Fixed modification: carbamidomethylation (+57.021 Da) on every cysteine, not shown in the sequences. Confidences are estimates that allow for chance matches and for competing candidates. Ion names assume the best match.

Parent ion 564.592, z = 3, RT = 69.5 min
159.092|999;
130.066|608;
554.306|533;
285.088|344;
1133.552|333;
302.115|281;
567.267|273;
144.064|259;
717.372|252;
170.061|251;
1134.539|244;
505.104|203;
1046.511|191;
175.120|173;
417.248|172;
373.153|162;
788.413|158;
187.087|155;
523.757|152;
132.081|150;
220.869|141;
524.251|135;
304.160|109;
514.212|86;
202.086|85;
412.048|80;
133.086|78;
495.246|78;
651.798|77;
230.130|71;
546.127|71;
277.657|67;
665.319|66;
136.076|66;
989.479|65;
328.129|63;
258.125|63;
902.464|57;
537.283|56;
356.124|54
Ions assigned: imm(Y) 136.08, imm(W) 159.09, y1 175.12, internal-AW-CO 230.13, internal-AW 258.13, y4^2 277.66, b2 302.12, y2 304.16, b3 373.15, y3 417.25, y8^2 495.25, y9^2 523.76, y4-NH3 537.28, y4 554.31, y10^2 567.27, y11-NH3^2 651.80, y5 717.37, y6 788.41, y8 989.48, y9 1046.51
What it could be:
* WDAWSGSNAYHIER | 99%
PTMs: none; Molecular formula: C76H102N22O23; Calculated monoisotopic mass: 1690.7488 Da; Bond coverage: 11 of 13; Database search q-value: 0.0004; Protein: Beta-crystallin A3 (CRYBA1, P05813); Measured neutral mass: 1690.754 Da; Order not fixed by the main ion series: W1-D2, S7-N8

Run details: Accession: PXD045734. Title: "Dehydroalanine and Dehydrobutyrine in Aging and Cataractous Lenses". Derived from Homo sapiens. The study quantifies dehydroalanine and dehydrobutyrine modifications on human lens proteins as a function of donor age and age-related nuclear cataract. Lenses from donors of different age groups, with or without cataract, were dissected into regions and fractionated by solubility before label-free proteomics. Peptides were produced with trypsin as the protease. How were the spectra acquired? On Q Exactive, using HCD.